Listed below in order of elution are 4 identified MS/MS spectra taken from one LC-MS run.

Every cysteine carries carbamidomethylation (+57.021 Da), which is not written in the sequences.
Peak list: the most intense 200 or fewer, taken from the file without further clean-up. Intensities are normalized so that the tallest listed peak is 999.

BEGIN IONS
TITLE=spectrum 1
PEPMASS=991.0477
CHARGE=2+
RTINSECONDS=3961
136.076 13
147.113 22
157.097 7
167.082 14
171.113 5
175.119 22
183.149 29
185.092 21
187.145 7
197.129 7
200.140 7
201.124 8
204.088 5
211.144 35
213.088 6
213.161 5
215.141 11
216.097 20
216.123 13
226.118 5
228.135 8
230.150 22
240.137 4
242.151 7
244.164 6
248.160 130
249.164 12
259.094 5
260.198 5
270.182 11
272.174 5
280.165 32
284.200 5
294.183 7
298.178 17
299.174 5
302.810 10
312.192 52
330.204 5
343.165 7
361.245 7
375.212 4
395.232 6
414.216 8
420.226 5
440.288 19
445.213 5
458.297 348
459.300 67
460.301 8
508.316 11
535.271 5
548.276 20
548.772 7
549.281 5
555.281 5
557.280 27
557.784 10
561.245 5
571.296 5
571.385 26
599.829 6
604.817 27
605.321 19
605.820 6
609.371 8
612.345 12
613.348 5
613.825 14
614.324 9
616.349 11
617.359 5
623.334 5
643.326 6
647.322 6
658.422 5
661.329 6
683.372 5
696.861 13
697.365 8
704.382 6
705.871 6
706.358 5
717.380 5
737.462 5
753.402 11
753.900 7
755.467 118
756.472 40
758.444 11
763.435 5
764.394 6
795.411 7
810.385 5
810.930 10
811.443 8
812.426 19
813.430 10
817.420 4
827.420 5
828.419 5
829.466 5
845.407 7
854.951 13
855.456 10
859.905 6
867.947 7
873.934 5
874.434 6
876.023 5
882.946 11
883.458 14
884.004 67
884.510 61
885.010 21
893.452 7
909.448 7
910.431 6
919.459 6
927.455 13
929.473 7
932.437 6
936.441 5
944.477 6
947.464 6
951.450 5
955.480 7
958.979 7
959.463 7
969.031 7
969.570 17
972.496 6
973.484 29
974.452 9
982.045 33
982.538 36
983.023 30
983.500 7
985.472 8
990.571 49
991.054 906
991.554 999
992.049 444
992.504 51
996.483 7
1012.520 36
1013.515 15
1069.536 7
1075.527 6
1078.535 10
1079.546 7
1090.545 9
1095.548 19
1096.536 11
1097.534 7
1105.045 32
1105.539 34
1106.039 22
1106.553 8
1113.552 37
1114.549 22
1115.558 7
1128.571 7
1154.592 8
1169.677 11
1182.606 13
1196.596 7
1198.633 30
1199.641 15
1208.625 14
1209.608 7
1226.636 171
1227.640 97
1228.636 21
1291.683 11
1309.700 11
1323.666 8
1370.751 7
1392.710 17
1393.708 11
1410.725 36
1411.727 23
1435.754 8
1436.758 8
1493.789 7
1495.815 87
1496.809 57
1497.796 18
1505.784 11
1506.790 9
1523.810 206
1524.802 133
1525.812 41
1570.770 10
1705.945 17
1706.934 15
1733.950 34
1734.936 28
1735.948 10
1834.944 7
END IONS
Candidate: VDQIRAEAETLPSLPITK
Conf.: almost certain, 99%
Close rivals: none
Elemental formula: C87H149N23O29
Species: Mus musculus
Peak labels: 991.554 is parent++ 13C | 991.054 is parent++ | 992.049 is parent++ 13C2 | 458.297 is y(4)+ | 1523.810 is b(14)+ | 1226.636 is b(11)+ | 1524.802 is b(14)+ 13C | 248.160 is y(2)+ | 755.467 is y(7)+ | 1227.640 is b(11)+ 13C | 1495.815 is a(14)+ | 884.004 is y(16)++ | 459.300 is y(4)+ 13C | 884.510 is y(16)++ 13C | 1496.809 is a(14)+ 13C | 312.192 is TLP internal | 1525.812 is b(14)+ 13C2 | 756.472 is y(7)+ 13C | 1113.552 is b(10)+ | 1410.725 is b(13)+ | 982.538 is parent-H2O++ 13C | 211.144 is LP internal | 1733.950 is b(16)+ | 982.045 is parent-H2O++ | 280.165 is LPS-H2O internal | 183.149 is LP-CO internal | 557.280 is b(10)++ | 604.817 is b(11)-H2O++ | 571.385 is y(5)+ | 1411.727 is b(13)+ 13C | 1114.549 is b(10)+ 13C | 147.113 is y(1)+ | 230.150 is y(2)-H2O+ | 1228.636 is b(11)+ 13C2 | 885.010 is y(16)++ 13C2 | 185.092 is PS internal | 548.276 is b(10)-H2O++ | 605.321 is b(11)-H2O++ 13C | 1095.548 is b(10)-H2O+ | 812.426 is b(7)+ | 440.288 is y(4)-H2O+ | 1705.945 is a(16)+ | 1392.710 is b(13)-H2O+ | 298.178 is LPS internal | 1706.934 is a(16)+ 13C | 167.082 is PS-H2O internal | 883.458 is b(8)+ | 613.825 is b(11)++ | 1208.625 is b(11)-H2O+ | 696.861 is b(13)-H2O++ | 249.164 is y(2)+ 13C | 612.345 is b(5)+ | 1169.677 is y(11)+ | 508.316 is PSLPI internal | 1393.708 is b(13)-H2O+ 13C | 753.402 is b(14)-H2O++ | 1096.536 is b(10)-NH3+ | 1505.784 is b(14)-H2O+ | 215.141 is TL internal | 813.430 is b(7)+ 13C | 810.930 is b(15)++ | 557.784 is b(10)++ 13C | 614.324 is b(11)++ 13C | 1506.790 is b(14)-H2O+ 13C | 201.124 is SL internal | 460.301 is y(4)+ 13C2 | 697.365 is b(13)-H2O++ 13C | 242.151 is QI internal | 187.145 is TL-CO internal | 1115.558 is b(10)+ 13C2 | 1209.608 is b(11)-NH3+ | 1097.534 is b(10)-NH3+ 13C | 343.165 is b(3)+ | 753.900 is b(14)-H2O++ 13C | 361.245 is y(3)+ | 294.183 is TLP-H2O internal | 197.129 is TL-H2O internal | 157.097 is PS-CO internal | 705.871 is b(13)++ | 605.820 is b(11)-H2O++ 13C2 | 395.232 is PSLP internal | 763.435 is y(14)++ | 658.422 is y(6)+ | 737.462 is y(7)-H2O+ | 613.348 is b(5)+ 13C

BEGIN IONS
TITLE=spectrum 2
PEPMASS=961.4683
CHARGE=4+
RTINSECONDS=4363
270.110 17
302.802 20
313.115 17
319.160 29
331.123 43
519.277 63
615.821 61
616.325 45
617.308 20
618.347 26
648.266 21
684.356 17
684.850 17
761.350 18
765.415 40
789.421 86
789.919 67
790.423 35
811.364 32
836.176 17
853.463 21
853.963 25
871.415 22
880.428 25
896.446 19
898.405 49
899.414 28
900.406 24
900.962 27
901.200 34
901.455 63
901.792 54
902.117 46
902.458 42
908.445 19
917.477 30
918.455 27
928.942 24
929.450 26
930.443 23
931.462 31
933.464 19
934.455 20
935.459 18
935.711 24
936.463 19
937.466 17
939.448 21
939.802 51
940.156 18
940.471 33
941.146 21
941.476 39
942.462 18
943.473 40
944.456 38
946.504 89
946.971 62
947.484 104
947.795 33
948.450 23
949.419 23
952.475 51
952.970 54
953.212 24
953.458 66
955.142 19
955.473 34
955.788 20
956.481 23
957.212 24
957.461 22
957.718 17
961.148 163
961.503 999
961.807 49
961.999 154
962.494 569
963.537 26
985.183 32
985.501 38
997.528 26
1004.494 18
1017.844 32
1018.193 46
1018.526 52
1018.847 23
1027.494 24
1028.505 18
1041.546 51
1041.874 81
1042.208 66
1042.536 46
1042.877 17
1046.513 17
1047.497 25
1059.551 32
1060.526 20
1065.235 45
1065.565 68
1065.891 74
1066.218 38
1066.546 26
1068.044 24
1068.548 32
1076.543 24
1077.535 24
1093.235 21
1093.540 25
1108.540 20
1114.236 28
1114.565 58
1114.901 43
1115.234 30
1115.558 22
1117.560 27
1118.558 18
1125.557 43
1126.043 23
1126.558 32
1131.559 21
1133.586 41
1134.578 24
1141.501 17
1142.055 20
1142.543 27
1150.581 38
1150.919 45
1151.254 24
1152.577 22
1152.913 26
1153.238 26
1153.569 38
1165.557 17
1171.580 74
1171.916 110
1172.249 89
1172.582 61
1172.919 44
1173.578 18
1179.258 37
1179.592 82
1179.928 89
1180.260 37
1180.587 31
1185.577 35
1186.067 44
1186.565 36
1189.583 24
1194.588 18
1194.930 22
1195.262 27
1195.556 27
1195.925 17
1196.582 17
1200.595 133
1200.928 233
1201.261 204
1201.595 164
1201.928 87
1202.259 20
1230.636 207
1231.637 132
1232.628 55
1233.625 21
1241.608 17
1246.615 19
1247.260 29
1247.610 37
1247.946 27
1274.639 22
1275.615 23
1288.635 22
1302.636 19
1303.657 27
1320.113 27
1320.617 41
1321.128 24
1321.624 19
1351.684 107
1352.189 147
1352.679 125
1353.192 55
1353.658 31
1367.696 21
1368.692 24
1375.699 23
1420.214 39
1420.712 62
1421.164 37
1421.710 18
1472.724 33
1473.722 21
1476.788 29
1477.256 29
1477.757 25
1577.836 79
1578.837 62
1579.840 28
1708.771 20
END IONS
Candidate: NESGDM[Oxidation]AAVIHPNLQDQDWKPLHPGDPVFVSLDGK
Conf.: almost certain, 99%
Close rivals: none
Elemental formula: C169H256N46O55S
Species: Mus musculus
Peak labels: 1200.928 is y(33)+++ 13C | 1230.636 is y(12)+ | 1201.261 is y(33)+++ 13C2 | 1201.595 is y(33)+++ 13C3 | 1352.189 is y(24)++ 13C | 1200.595 is y(33)+++ | 1231.637 is y(12)+ 13C | 1171.916 is y(32)+++ 13C | 1351.684 is y(24)++ | 946.504 is y(17)++ | 1172.249 is y(32)+++ 13C2 | 789.421 is y(15)++ | 1041.874 is y(28)+++ 13C | 1577.836 is y(15)+ | 1171.580 is y(32)+++ | 1065.891 is y(29)+++ 13C2 | 1065.565 is y(29)+++ 13C | 789.919 is y(15)++ 13C | 1042.208 is y(28)+++ 13C2 | 901.455 is y(24)+++ | 519.277 is y(5)+ | 1578.837 is y(15)+ 13C | 1420.712 is y(25)++ 13C | 615.821 is y(12)++ | 1172.582 is y(32)+++ 13C3 | 1114.565 is y(30)+++ 13C | 901.792 is y(24)+++ 13C | 1041.546 is y(28)+++ | 1042.536 is y(28)+++ 13C3 | 616.325 is y(12)++ 13C | 1065.235 is y(29)+++ | 331.123 is b(3)+ | 1114.901 is y(30)+++ 13C2 | 1125.557 is y(20)++ | 1133.586 is y(11)+ | 765.415 is y(7)+ | 1420.214 is y(25)++ | 1066.218 is y(29)+++ 13C3 | 1153.569 is y(31)+++ 13C3 | 790.423 is y(15)++ 13C2 | 1059.551 is y(10)-NH3+ | 1068.548 is y(19)++ 13C | 1017.844 is y(27)+++ | 1115.234 is y(30)+++ 13C3 | 319.160 is y(3)+ | 1579.840 is y(15)+ 13C2 | 1114.236 is y(30)+++ | 1152.913 is y(31)+++ 13C | 1153.238 is y(31)+++ 13C2 | 618.347 is y(6)+ | 853.963 is y(16)++ 13C | 957.212 is parent-NH3++++ | 1076.543 is y(10)+ | 1068.044 is y(19)++ | 1368.692 is y(13)+ 13C | 1189.583 is y(21)++ | 957.461 is parent-NH3++++ 13C | 1152.577 is y(31)+++ | 1367.696 is y(13)+ | 853.463 is y(16)++ | 617.308 is PLHPGD internal | 1708.771 is b(16)+ | 957.718 is parent-NH3++++ 13C2 | 313.115 is b(3)-H2O+ | 270.110 is PGD internal | 1141.501 is b(11)+ | 684.356 is y(13)++

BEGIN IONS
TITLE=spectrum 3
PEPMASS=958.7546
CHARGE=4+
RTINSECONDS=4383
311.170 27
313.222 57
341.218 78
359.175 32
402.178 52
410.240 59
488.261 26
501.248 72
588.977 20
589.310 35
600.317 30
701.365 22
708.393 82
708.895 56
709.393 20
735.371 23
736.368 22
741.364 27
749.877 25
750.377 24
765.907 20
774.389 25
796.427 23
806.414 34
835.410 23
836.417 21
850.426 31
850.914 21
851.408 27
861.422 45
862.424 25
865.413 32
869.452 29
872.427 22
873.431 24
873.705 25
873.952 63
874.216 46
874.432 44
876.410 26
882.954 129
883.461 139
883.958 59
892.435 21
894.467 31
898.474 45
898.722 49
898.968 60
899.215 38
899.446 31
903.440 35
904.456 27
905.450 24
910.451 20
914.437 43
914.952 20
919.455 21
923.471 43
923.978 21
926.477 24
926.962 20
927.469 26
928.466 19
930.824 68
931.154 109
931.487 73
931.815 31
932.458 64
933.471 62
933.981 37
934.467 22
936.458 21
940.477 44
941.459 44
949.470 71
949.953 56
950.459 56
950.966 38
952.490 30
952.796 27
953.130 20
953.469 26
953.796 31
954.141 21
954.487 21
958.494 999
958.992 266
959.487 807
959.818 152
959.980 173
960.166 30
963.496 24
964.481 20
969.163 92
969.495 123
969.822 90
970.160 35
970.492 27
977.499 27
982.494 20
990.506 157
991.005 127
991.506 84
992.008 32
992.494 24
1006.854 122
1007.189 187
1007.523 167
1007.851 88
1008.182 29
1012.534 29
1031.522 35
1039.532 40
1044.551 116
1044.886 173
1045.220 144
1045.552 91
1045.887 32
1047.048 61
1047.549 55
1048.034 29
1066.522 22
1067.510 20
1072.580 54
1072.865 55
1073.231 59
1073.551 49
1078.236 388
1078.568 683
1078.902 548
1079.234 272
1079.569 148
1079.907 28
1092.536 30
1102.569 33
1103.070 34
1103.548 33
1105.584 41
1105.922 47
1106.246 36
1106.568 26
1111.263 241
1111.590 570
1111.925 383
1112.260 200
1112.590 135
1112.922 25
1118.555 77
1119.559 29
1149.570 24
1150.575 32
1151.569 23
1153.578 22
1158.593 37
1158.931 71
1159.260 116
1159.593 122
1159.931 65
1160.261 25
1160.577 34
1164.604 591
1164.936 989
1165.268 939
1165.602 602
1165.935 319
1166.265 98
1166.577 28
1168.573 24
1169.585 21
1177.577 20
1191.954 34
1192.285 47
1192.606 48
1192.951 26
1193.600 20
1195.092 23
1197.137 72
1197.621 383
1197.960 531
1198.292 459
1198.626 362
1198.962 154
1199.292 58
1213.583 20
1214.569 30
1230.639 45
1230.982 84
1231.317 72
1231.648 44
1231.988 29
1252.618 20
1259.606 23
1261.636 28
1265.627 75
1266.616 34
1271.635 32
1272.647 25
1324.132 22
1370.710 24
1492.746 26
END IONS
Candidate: AAVVCVTLLDRLQGDQINTPHDVLVEYQQRPQR
Conf.: almost certain, 99%
Close rivals: none
Elemental formula: C165H271N51O52S
Species: Mus musculus
Peak labels: 1164.936 is y(29)+++ 13C | 1165.268 is y(29)+++ 13C2 | 1078.568 is y(27)+++ 13C | 1165.602 is y(29)+++ 13C3 | 1164.604 is y(29)+++ | 1111.590 is y(28)+++ 13C | 1078.902 is y(27)+++ 13C2 | 1197.960 is y(30)+++ 13C | 1198.292 is y(30)+++ 13C2 | 1078.236 is y(27)+++ | 1111.925 is y(28)+++ 13C2 | 1197.621 is y(30)+++ | 1198.626 is y(30)+++ 13C3 | 1079.234 is y(27)+++ 13C3 | 1111.263 is y(28)+++ | 1112.260 is y(28)+++ 13C3 | 1007.189 is y(25)+++ 13C | 1044.886 is y(26)+++ 13C | 1007.523 is y(25)+++ 13C2 | 990.506 is y(16)++ | 1045.220 is y(26)+++ 13C2 | 883.461 is y(14)++ 13C | 882.954 is y(14)++ | 991.005 is y(16)++ 13C | 969.495 is y(24)+++ 13C | 1006.854 is y(25)+++ | 1044.551 is y(26)+++ | 931.154 is y(23)+++ 13C | 969.163 is y(24)+++ | 1045.552 is y(26)+++ 13C3 | 969.822 is y(24)+++ 13C2 | 1007.851 is y(25)+++ 13C3 | 991.506 is y(16)++ 13C2 | 1230.982 is y(31)+++ 13C | 708.393 is y(11)++ | 341.218 is b(4)+ | 931.487 is y(23)+++ 13C2 | 501.248 is b(5)+ | 1231.317 is y(31)+++ 13C2 | 930.824 is y(23)+++ | 873.952 is y(14)-H2O++ | 1047.048 is y(17)++ | 898.968 is y(30)++++ 13C2 | 883.958 is y(14)++ 13C2 | 313.222 is a(4)+ | 708.895 is y(11)++ 13C | 1047.549 is y(17)++ 13C | 898.722 is y(30)++++ 13C | 1230.639 is y(31)+++ | 898.474 is y(30)++++ | 1231.648 is y(31)+++ 13C3 | 874.432 is y(14)-NH3++ | 899.215 is y(30)++++ 13C3 | 970.160 is y(24)+++ 13C3 | 589.310 is y(14)+++ 13C | 806.414 is b(15)++ | 1103.070 is y(18)-NH3++ 13C | 1102.569 is y(18)-NH3++ | 992.008 is y(16)++ 13C3 | 359.175 is VVC internal | 931.815 is y(23)+++ 13C3 | 600.317 is b(6)+ | 488.261 is y(7)++ | 1168.573 is y(19)++ | 796.427 is b(8)-H2O+ | 701.365 is b(7)+ | 765.907 is y(12)++ | 588.977 is y(14)+++ | 1252.618 is y(21)-NH3++ | 709.393 is y(11)++ 13C2

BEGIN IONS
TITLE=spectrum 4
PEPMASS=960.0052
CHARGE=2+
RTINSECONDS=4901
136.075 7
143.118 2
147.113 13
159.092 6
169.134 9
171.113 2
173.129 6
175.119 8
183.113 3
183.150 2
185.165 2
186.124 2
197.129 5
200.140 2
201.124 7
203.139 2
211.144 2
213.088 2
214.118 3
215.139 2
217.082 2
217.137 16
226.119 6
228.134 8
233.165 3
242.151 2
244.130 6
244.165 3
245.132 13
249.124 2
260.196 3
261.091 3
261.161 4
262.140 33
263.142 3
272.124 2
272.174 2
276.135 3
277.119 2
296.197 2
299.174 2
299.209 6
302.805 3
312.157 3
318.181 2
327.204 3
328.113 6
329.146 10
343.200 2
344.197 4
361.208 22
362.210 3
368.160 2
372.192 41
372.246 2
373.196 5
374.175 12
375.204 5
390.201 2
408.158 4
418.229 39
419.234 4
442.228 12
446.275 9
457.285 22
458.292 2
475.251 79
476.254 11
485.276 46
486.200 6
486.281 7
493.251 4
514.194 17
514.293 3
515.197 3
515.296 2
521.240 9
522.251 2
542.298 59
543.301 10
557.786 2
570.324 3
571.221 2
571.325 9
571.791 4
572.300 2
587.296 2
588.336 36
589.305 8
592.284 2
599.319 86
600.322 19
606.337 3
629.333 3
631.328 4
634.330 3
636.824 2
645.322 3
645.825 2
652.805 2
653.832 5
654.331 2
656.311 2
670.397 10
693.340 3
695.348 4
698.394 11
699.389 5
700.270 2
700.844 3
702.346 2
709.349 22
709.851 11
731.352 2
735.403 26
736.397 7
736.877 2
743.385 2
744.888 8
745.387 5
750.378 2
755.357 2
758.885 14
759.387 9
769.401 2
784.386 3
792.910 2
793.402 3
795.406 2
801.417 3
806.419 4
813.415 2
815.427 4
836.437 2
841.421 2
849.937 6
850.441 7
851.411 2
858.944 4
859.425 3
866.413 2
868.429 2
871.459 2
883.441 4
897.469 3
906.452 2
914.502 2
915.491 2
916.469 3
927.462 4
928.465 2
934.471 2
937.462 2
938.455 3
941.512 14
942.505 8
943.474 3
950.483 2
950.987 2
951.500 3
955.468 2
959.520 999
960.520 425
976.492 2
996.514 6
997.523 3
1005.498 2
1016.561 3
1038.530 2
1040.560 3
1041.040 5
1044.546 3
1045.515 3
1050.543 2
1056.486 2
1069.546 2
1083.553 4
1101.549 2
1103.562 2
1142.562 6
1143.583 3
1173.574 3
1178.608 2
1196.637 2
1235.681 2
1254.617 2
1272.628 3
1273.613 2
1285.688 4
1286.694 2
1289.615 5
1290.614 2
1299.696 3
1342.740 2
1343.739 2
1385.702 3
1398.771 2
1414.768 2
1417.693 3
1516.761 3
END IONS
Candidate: IMEFIKENHFQVLSLA
Conf.: highly likely, 90%
Close rivals: none
Elemental formula: C89H139N21O24S
Species: Mus musculus
Peak labels: 709.349 is b(11)++ | 217.137 is a(2)+ | 758.885 is b(12)++ | 245.132 is b(2)+ | 374.175 is b(3)+ | 709.851 is b(11)++ 13C | 759.387 is b(12)++ 13C | 521.240 is b(4)+ | 850.441 is b(14)-H2O++ 13C | 849.937 is b(14)-H2O++ | 1142.562 is b(9)+ | 571.791 is b(9)++ | 815.427 is b(13)++ | 493.251 is a(4)+ | 858.944 is b(14)++ | 1285.688 is y(11)+ | 806.419 is b(13)-H2O++ | 951.500 is parent-NH3++ | 634.330 is b(5)+ | 700.844 is b(11)-NH3++ | 1516.761 is b(12)+ | 1417.693 is b(11)+ | 606.337 is a(5)+ | 645.322 is b(10)++ | 203.139 is y(2)+ | 915.491 is b(15)++ | 750.378 is b(12)-NH3++ | 645.825 is b(10)++ 13C | 1286.694 is y(11)+ 13C | 914.502 is y(8)+ | 1005.498 is b(8)+ | 1398.771 is y(12)+

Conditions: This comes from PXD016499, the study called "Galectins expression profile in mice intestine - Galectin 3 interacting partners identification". Species: Mus musculus. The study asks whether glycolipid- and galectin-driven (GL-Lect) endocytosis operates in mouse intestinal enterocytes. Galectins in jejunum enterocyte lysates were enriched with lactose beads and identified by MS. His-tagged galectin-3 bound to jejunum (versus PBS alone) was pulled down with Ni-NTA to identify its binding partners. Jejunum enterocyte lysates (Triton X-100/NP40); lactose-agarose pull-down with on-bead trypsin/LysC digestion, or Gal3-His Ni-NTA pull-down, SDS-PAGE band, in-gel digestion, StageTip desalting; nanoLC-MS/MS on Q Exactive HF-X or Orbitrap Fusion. Conditions of this sample: strain: C57BL/6; material: jejunum enterocytes. Cleaved with trypsin. Fragmentation was carried out by HCD.